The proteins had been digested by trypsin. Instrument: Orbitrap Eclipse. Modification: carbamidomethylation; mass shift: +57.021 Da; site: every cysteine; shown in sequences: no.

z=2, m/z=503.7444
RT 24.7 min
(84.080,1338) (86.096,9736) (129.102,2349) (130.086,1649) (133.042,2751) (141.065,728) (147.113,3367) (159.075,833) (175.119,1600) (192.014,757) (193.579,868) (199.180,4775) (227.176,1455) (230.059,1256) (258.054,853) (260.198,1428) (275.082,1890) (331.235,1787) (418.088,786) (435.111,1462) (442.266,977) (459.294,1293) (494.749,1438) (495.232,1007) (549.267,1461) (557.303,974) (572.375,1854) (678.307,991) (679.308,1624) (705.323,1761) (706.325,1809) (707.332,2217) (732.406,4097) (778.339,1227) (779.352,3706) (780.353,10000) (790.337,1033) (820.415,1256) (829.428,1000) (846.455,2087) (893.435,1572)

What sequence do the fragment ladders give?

Precursor (2+) at m/z 503.7444: neutral mass 1005.474 Da.

y ladder, read from the C-terminal end, beginning with water plus a proton (19.018):
y1 147.113: +128.095 = K
y2 260.198: +113.085 = L/I
y3 331.235: +71.037 = A
y4 459.294: +128.059 = Q
y5 572.375: +113.081 = L/I
y6 732.406: +160.031 = C(+57.02)
y7 846.455: +114.049 = N
Subtract the last y ion from the whole peptide (MH+): 160.03 = C(+57.02)

With a proton (1.007) as the starting point, the b ladder from the N-terminus reads:
b2 275.082: +274.075 = maybe C(+57.02) + N; order not shown
b3 435.111: +160.029 = C(+57.02)

Peptide matched to the spectrum: CNCLQALK, computed mass 1005.474 Da. Note that the steps do not separate L from I.

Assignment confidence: 0.99
Fragment annotation: 84.080 is immonium K-NH3, 86.096 is immonium L/I, 129.102 is y1-H2O, 130.086 is y1-NH3, 133.042 is a1, 147.113 is y1, 258.054 is b2-NH3, 260.198 is y2, 275.082 is b2, 331.235 is y3, 418.088 is b3-NH3, 435.111 is b3, 442.266 is y4-NH3, 459.294 is y4, 495.232 is precursor-NH3 2+, 572.375 is y5, 732.406 is y6, 829.428 is y7-NH3, 846.455 is y7